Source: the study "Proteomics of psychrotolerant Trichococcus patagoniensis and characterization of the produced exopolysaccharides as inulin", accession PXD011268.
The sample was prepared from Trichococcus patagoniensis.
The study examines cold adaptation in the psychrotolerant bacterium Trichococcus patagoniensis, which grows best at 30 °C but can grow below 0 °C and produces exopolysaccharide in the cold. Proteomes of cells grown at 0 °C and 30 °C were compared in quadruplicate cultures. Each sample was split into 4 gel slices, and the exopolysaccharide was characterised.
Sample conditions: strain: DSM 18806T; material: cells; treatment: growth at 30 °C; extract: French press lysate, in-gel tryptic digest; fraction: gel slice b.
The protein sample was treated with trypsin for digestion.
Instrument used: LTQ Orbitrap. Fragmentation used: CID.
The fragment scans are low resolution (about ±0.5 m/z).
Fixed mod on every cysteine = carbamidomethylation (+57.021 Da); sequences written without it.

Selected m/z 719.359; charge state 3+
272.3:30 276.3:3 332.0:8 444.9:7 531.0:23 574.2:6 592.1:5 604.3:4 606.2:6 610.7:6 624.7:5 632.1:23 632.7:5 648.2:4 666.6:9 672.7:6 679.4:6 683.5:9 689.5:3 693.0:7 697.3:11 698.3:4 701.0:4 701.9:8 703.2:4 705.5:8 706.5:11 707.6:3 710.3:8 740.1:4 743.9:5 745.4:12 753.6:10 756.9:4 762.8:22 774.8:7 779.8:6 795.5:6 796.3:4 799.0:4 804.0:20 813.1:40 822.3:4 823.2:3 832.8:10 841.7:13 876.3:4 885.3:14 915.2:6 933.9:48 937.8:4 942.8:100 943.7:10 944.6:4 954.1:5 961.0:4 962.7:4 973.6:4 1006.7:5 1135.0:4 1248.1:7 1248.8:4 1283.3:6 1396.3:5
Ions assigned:
| m/z | ion |
|---|---|
| 272.3 | y_2 +PR |
| 531.0 | y_5 +GSD |
| 632.1 | y_6 +T |
| 745.4 | y_7 +L |
| 740.1 | y_13++ |
| 624.7 | b_11++ |
| 706.5 | b_12++ +Y |
| 762.8 | b_13++ +L |
| 813.1 | b_14++ +T |
| 885.3 | b_16++ +GS |
| 942.8 | b_17++ +D |
| 604.3 | b_5-NH3 |
| 697.3 | b_12-H2O++ |
| 832.8 | b_15-H2O++ |
| 933.9 | b_17-H2O++ |
| 841.7 | b_15++ or y_15-NH3++ |
Call: LKTDYGQEEAIYLTGSDPR [0.90]
Formula: C94H146N24O34
Calculated monoisotopic mass: 2155.0433 Da
Explained intensity: 57%
From protein: Glutamate synthase (NADH) small subunit (C8U37_10540, A0A2T5IMU9)
Residues: 344-362
Taxon: Trichococcus patagoniensis
Observed mass: 2155.055 Da
Residues whose order the peaks leave open: L1-G6, Q7-I11, G15-S16, P18-R19